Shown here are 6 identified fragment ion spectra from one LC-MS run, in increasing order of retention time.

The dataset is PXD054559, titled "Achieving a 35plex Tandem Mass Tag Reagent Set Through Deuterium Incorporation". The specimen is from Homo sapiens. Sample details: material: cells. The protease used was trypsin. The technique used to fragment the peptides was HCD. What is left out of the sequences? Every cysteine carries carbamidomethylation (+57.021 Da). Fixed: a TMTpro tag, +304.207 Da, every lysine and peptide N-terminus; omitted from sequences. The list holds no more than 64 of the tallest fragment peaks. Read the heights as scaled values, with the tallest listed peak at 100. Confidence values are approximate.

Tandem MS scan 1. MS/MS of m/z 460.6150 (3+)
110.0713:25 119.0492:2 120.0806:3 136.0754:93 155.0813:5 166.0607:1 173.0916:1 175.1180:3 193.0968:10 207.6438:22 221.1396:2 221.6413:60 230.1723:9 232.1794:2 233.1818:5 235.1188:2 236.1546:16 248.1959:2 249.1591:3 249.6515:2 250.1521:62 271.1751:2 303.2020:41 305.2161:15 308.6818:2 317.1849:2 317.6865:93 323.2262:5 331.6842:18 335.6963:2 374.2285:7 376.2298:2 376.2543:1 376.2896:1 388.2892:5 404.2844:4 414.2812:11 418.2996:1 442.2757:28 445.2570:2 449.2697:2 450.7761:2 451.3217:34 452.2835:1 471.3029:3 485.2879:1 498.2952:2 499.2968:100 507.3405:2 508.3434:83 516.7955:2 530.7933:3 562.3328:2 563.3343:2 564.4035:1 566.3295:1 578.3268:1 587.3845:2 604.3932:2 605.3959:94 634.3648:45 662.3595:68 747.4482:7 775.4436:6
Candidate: HGYIPGK (prob. 0.99)
Precursor mass error: +1.0 ppm | Protein: Coronin-1C (CORO1C, Q9ULV4)
Peak labels: imm(H) 110.0713, imm(Y) 136.0754, internal PG 155.0813, b1^2 221.6413, b2^2 250.1521, y3^2 303.2020, cleaved tag 305.2161, b3^2 331.6842, a1 414.2812, b1 442.2757, y1 451.3217, a2 471.3029, b2 499.2968, y2 508.3434, y3-18 587.3845, y3 605.3959, a3 634.3648, b3 662.3595, a4 747.4482, b4 775.4436

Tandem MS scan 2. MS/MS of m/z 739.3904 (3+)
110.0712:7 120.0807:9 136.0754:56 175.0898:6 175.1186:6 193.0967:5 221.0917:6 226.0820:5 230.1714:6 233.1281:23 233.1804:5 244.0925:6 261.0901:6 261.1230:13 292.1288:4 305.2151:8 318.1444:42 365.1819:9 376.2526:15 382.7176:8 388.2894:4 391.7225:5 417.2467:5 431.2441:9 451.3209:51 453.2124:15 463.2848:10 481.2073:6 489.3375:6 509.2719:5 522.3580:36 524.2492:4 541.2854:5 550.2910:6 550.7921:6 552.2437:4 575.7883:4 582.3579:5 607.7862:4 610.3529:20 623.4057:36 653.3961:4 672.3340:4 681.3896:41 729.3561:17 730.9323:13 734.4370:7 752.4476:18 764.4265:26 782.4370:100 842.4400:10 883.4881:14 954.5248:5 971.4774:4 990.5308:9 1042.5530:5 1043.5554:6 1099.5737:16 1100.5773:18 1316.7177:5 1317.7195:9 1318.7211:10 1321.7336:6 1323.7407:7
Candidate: ASFATPYGYAMETAK (prob. 0.99)
Precursor mass error: +0.6 ppm | Protein: Probable bifunctional dTTP/UTP pyrophosphatase/methyltransferase protein (ASMTL, O95671)
Peak labels: imm(F) 120.0807, imm(Y) 136.0754, internal YG-28 193.0967, internal YG 221.0917, internal PY-28 233.1281, internal ME 261.0901, internal PY 261.1230, internal GYA 292.1288, cleaved tag 305.2151, internal PYG 318.1444, b1 376.2526, y1 451.3209, b2 463.2848, internal PYGY 481.2073, y2 522.3580, y7-18^2 550.2910, y7-18^2 iso1 550.7921, internal PYGYA 552.2437, a3 582.3579, b3 610.3529, y3 623.4057, a4 653.3961, b4 681.3896, y4-18 734.4370, y4 752.4476, b5-18 764.4265, b5 782.4370, y5 883.4881, y6 954.5248, b7 1042.5530, b7 iso1 1043.5554, b8 1099.5737, b8 iso1 1100.5773

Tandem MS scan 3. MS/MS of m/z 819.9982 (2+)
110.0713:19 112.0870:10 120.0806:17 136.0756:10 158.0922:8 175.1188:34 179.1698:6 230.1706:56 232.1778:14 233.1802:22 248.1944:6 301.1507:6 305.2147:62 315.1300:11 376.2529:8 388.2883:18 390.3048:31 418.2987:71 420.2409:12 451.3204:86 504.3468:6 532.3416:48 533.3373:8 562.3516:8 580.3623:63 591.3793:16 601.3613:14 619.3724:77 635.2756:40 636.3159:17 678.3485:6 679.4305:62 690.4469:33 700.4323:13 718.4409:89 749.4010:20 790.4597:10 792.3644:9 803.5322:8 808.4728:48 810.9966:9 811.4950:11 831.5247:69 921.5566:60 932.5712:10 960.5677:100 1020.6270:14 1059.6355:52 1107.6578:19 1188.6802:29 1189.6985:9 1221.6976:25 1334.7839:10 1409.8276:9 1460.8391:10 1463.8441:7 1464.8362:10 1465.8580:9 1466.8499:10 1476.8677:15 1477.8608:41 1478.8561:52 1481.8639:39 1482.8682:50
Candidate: LNSVLEVEK (prob. 0.99)
Precursor mass error: -1.9 ppm | Protein: Midasin (MDN1, Q9NU22)
Peak labels: internal NSV 301.1507, cleaved tag 305.2147, a1 390.3048, b1 418.2987, y1 451.3204, a2 504.3468, b2 532.3416, y2-18 562.3516, y2 580.3623, a3 591.3793, b3-18 601.3613, b3 619.3724, y3 679.4305, a4 690.4469, b4-18 700.4323, b4 718.4409, y4-18 790.4597, a5 803.5322, y4 808.4728, precursor-18^2 810.9966, precursor-18^2 iso1 811.4950, b5 831.5247, y5 921.5566, a6 932.5712, b6 960.5677, y6 1020.6270, b7 1059.6355, y7 1107.6578, b8 1188.6802, y8 1221.6976

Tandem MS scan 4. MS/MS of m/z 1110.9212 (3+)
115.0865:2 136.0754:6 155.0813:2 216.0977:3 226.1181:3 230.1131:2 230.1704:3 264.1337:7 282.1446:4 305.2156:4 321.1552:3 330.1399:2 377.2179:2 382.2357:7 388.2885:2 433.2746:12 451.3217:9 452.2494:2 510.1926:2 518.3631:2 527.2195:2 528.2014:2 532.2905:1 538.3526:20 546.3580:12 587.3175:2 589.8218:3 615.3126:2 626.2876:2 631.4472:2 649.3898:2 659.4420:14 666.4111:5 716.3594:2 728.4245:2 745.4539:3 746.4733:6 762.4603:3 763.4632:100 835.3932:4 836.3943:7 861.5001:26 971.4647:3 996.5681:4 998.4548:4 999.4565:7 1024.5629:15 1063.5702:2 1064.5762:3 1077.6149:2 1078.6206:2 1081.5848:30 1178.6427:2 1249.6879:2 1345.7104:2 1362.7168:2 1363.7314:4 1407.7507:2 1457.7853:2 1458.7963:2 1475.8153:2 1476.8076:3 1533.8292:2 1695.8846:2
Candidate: QLLSDYGPPSLGYTQGTGNSQVPQSK (prob. 0.99)
Precursor mass error: +0.9 ppm | Protein: Cyclin-dependent kinase 2-associated protein 1 (CDK2AP1, O14519)
Peak labels: imm(Y) 136.0754, internal GP 155.0813, internal SQ 216.0977, internal PQ 226.1181, internal TQ 230.1131, internal PPS-18 264.1337, internal PPS 282.1446, cleaved tag 305.2156, internal NSQ 330.1399, y4^2 382.2357, b1 433.2746, y1 451.3217, internal PPSLG 452.2494, a2 518.3631, y2 538.3526, b2 546.3580, internal PPSLGY 615.3126, a3 631.4472, y3-17 649.3898, b3 659.4420, y3 666.4111, y4-18 745.4539, b4 746.4733, y4 763.4632, b5 861.5001, a6 996.5681, b6 1024.5629, b7-18 1063.5702, b7-18 iso1 1064.5762, y7 1077.6149, y7 iso1 1078.6206, b7 1081.5848, b8 1178.6427, b10 1362.7168, b10 iso1 1363.7314, b11-18 1457.7853, b11-18 iso1 1458.7963, b11 1475.8153, b11 iso1 1476.8076, b13 1695.8846

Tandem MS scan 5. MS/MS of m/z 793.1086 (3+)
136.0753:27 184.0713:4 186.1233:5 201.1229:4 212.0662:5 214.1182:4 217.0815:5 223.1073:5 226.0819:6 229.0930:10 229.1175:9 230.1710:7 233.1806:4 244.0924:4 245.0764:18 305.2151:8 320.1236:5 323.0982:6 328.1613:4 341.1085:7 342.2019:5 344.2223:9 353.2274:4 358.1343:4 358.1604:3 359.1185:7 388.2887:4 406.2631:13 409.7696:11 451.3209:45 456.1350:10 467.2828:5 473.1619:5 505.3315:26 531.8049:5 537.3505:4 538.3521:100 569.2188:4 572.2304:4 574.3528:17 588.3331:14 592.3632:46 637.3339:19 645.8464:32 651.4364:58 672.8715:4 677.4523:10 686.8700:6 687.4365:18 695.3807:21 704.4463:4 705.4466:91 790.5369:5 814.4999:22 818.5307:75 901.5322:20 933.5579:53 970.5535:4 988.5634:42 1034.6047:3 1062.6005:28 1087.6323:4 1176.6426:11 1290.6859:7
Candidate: TVSLLDENNVSSYLSK (prob. 0.99)
Precursor mass error: +0.3 ppm | Protein: DNA-dependent protein kinase catalytic subunit (PRKDC, P78527)
Peak labels: imm(Y) 136.0753, internal NV-28 186.1233, internal SL 201.1229, internal NV 214.1182, internal DE-28 217.0815, internal EN-18 226.0819, internal NN 229.0930, internal LD 229.1175, internal EN 244.0924, internal DE 245.0764, cleaved tag 305.2151, internal NNV 328.1613, internal DEN-18 341.1085, internal LLD 342.2019, internal ENN 358.1343, internal LDE 358.1604, internal DEN 359.1185, b1 406.2631, y1 451.3209, internal DENN 473.1619, b2 505.3315, y2 538.3521, b3-18 574.3528, b3 592.3632, y3 651.4364, a4 677.4523, b4-18 687.4365, b4 705.4466, a5 790.5369, y4 814.4999, b5 818.5307, y5 901.5322, b6 933.5579, y6-18 970.5535, y6 988.5634, a7 1034.6047, b7 1062.6005, y7 1087.6323, b8 1176.6426, b9 1290.6859

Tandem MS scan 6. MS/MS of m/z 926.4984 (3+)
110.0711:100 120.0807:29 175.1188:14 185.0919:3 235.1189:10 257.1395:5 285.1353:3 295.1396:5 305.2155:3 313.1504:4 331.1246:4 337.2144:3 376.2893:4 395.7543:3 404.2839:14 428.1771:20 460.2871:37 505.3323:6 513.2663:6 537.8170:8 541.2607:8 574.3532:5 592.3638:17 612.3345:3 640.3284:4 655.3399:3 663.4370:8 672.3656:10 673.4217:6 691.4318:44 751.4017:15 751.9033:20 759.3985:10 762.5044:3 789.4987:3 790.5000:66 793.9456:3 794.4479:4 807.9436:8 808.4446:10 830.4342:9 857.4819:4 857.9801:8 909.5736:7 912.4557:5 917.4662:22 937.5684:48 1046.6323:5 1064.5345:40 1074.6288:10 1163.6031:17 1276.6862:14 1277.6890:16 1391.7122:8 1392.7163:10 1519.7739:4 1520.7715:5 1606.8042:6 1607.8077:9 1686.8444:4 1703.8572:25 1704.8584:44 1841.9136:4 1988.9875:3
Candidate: VTSVVFHPSQDLVFSASPDATIR (prob. 0.99)
Precursor mass error: +0.5 ppm | Protein: Pre-mRNA-processing factor 19 (PRPF19, Q9UMS4)
Peak labels: imm(H) 110.0711, imm(F) 120.0807, y1 175.1188, internal PS 185.0919, internal HP 235.1189, internal FH-28 257.1395, internal FH 285.1353, internal PSQ-18 295.1396, cleaved tag 305.2155, internal PSQ 313.1504, internal SQD 331.1246, a1 376.2893, b1 404.2839, internal PSQD 428.1771, y4 460.2871, b2 505.3323, b7^2 537.8170, internal PSQDL 541.2607, b3-18 574.3532, b3 592.3638, internal PSQDLV 640.3284, y6-17 655.3399, a4 663.4370, y6 672.3656, b4-18 673.4217, b4 691.4318, b11^2 751.4017, b11^2 iso1 751.9033, y7 759.3985, a5 762.5044, b5 790.5000, b12^2 807.9436, b12^2 iso1 808.4446, y8 830.4342, b13^2 857.4819, b13^2 iso1 857.9801, a6 909.5736, y17-17^2 912.4557, y9 917.4662, b6 937.5684, a7 1046.6323, y10 1064.5345, b7 1074.6288, y11 1163.6031, y12 1276.6862, y12 iso1 1277.6890, y13 1391.7122, y13 iso1 1392.7163, y14 1519.7739, y14 iso1 1520.7715, y15 1606.8042, y15 iso1 1607.8077, y16-17 1686.8444, y16 1703.8572, y16 iso1 1704.8584